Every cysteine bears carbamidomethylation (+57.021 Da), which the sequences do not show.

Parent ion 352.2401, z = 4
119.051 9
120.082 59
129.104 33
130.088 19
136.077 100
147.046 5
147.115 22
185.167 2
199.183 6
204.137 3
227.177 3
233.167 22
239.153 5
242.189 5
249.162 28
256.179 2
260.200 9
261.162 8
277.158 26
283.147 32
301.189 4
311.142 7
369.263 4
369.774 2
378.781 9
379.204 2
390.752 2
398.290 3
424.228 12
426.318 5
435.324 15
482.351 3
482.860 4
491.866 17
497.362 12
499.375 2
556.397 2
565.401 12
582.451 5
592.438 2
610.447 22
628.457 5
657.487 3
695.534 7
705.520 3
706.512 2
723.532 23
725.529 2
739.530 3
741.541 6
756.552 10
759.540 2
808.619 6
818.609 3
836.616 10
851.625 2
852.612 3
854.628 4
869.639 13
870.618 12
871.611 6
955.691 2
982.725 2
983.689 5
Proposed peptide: IYFLLVRIKIK
Probability: 99%
Competing matches: none close
Mods: none | Mass error: +6.5 ppm | Share of listed intensity explained: 74% | Cleavages seen: 7 of 10 | Source protein: Vacuolar protein sorting-associated protein 26B (VPS26B, Q4G0F5) | Residues: 193-203 | Observed mass: 1404.931 Da | Residues whose order the peaks leave open: I1-Y2, R7-K9
Ion assignments: y1 = 147.115, y2 = 260.200, y5 = 657.487, y6 = 756.552, y6++ = 378.781, y7 = 869.639, y7++ = 435.324, y8 = 982.725, y8++ = 491.866, y9++ = 565.401, b2 = 277.158, b3 = 424.228, y1-H2O = 129.104, y1-NH3 = 130.088, y2-H2O = 242.189, y6-NH3 = 739.530, y7-NH3 = 852.612, a2 = 249.162, LL-CO internal = 199.183, LL internal = 227.177, FL-CO internal = 233.167, VR internal = 256.179, FL internal = 261.162, YF-CO internal = 283.147, YF internal = 311.142, LVR internal = 369.263, RIK internal = 398.290, LLVR internal = 482.351, VRIK internal = 497.362, Imm-F = 120.082, Imm-Y = 136.077

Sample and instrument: Organism(s): Homo sapiens. The digest was prepared with trypsin. Spectra were acquired by HCD fragmentation.